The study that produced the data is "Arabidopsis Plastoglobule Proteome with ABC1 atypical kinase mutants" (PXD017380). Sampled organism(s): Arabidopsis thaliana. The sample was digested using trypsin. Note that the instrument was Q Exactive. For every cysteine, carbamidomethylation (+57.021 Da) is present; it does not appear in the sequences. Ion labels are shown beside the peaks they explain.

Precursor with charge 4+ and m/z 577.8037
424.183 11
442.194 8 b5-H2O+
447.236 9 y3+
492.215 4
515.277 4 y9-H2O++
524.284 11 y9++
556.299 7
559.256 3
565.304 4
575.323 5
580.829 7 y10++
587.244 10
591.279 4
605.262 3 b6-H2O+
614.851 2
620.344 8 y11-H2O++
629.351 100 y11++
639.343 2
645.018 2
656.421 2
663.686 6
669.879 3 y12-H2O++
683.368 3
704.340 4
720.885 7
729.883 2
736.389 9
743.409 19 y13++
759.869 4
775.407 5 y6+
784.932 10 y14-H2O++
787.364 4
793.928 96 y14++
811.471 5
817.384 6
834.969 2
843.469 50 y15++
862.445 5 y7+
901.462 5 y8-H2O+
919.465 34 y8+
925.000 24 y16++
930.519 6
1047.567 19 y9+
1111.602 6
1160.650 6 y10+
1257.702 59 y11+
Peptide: [Acetyl]-ATSGTYVTEVPLKGSAEKHYK
How sure: firm
Chemical formula: C103H162N26O34; Calculated mass: 2307.1747 Da; Matched intensity: 80%; Bond coverage: 11 of 20